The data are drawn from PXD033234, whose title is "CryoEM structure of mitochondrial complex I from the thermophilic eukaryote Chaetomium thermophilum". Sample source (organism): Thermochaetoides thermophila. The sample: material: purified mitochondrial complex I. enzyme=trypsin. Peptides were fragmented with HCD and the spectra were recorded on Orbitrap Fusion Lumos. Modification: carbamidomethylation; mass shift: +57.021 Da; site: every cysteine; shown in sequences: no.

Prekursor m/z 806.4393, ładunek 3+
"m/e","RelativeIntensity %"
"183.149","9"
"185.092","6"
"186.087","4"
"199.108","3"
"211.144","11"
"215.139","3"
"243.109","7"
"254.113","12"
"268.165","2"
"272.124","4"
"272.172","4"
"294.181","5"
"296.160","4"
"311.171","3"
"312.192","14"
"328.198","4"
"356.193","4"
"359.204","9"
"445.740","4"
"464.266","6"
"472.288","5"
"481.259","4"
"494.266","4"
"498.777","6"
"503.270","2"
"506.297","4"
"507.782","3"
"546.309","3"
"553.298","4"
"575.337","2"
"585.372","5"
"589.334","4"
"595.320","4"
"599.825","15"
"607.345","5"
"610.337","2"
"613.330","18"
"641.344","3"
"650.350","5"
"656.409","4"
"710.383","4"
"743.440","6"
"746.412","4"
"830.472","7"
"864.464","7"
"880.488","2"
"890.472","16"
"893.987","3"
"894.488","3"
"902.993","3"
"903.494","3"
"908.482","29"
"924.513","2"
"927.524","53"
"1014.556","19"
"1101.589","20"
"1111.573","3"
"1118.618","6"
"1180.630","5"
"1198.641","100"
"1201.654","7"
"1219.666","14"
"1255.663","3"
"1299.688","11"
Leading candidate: ANGLKEPPTPLTPSSPSSALLSPR
Match probability: 0.99
Mods: none
Formula: C106H177N29O35
Calculated mass: 2416.2962 Da
Mass error: -0.0 ppm
Share of listed intensity explained: 93%
Cleavages seen: 19 of 23
Measured neutral mass: 2416.296 Da
Stretches of unproven order: A1-N2, K5-E6, P8-T9, P23-R24
What each peak is: y12 at 1198.641; y9 at 927.524; b9 at 908.482; y11 at 1101.589; y10 at 1014.556; b6 at 613.330; b9-H2O at 890.472; y12(2+) at 599.825; int TPL at 312.192; b12 at 1219.666; int PSS-H2O at 254.113; int PL at 211.144; y13 at 1299.688; int PL-CO at 183.149; y3 at 359.204; y8 at 830.472; b3 at 243.109; b12-H2O at 1201.654; b11 at 1118.618; y10-H2O(2+) at 498.777; y7 at 743.440; y9(2+) at 464.266; int PS at 185.092; y12-H2O at 1180.630; y13(2+) at 650.350; y5 at 585.372; y4 at 472.288; int TPL-H2O at 294.181; int PPTPLT at 607.345; b7 at 710.383; b2 at 186.087; int PSS at 272.124; b6-H2O at 595.320; y6 at 656.409; b10-H2O(2+) at 494.266; b4 at 356.193; int PPTPL at 506.297; y2 at 272.172; b9-H2O(2+) at 445.740; int PPT at 296.160; y15-H2O(2+) at 746.412; a4 at 328.198; y18(2+)+i at 903.494; int PT at 199.108; y18-NH3(2+) at 894.488; y10(2+) at 507.782; y13-H2O(2+) at 641.344; y18(2+) at 902.993; int LT at 215.139; y18-H2O(2+) at 893.987; b10(2+) at 503.270; a9 at 880.488; b12(2+) at 610.337